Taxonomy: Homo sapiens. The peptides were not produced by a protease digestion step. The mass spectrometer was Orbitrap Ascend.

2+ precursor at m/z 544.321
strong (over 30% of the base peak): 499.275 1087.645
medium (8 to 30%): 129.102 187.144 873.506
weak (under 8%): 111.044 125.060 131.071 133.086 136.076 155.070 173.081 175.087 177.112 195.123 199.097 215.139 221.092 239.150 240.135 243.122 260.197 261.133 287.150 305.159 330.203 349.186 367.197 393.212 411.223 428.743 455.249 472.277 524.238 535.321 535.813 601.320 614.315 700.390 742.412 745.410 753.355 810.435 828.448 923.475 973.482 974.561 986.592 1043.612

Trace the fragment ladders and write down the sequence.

Precursor (2+) at m/z 544.321: neutral mass 1086.627 Da.

y series, C-terminal residue first, counted from water plus a proton (19.018):
y2 260.197: +241.179 = a gap (could be K + L/I, in either order)
y 745.410: +485.213 = an unread stretch
y 873.506: +128.096 = K
y 986.592: +113.086 = L/I
Mass difference, last y ion to MH+: 101.04 = T

In the b series, reading runs from the N-terminus and begins at a proton (1.007):
b2 215.139: +214.132 = a gap (could be L/I + T, in either order)
b4 472.277: +257.138 = a gap (could be E + K, or R + T, in either order)
b5 601.320: +129.043 = E
b6 700.390: +99.070 = V
b7 828.448: +128.058 = Q
Spacing between the final b ion and MH+ minus water: 241.18 = a gap (could be K + L/I, in either order)

Across the two ladders, b 472.277 to the complement of y 745.410: 129.04 = E

What the steps support is TLKEEVQ[gap 241.179]; they leave the rest open. Mass does not tell L from I, so L stands for either.

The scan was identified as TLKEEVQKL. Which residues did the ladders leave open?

The gap of 241.179 is KL, calculated 241.179.
Calculated mass 1086.628 Da; observed 1086.627 Da.

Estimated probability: 0.99
Fragment ions: a2+ (187.144), b2+ (215.139), y2+ (260.197), y7-NH3++ (428.743), b4-NH3+ (455.249), b4+ (472.277), parent-H2O++ (535.321), parent-NH3++ (535.813), b5+ (601.320), b6+ (700.390), y6+ (745.410), b7-H2O+ (810.435), b7+ (828.448), y7+ (873.506), y8+ (986.592), parent+ (1087.645)